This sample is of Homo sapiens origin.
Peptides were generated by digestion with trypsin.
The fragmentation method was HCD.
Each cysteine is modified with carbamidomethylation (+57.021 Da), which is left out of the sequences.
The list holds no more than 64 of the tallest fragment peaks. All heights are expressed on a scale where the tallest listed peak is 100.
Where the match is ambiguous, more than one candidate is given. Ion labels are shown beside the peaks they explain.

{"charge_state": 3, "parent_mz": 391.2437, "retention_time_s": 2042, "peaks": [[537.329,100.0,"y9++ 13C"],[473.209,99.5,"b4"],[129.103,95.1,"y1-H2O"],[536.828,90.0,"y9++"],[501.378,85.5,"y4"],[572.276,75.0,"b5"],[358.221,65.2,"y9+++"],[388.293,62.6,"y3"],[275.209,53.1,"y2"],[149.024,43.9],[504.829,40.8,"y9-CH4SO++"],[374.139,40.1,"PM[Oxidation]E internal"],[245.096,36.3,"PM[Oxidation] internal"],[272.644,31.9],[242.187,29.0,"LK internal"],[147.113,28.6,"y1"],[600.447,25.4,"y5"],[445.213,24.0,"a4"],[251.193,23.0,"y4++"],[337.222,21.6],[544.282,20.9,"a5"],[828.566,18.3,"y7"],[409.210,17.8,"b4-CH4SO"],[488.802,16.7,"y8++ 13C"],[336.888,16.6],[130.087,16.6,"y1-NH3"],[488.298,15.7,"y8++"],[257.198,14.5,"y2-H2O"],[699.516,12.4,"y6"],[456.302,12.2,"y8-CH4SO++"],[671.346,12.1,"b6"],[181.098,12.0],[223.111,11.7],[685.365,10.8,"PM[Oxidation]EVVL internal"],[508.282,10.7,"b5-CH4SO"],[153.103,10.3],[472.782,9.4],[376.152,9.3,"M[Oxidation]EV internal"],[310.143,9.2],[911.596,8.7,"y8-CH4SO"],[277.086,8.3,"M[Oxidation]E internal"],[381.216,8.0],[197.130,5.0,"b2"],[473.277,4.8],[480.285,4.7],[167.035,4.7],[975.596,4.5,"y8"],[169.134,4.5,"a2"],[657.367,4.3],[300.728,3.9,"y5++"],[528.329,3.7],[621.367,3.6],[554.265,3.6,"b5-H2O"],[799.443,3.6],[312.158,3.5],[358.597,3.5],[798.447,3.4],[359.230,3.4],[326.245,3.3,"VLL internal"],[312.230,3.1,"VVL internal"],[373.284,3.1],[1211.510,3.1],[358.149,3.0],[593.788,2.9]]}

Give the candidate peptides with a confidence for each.
VPM[Oxidation]EVVLLKK (confidence 0.99)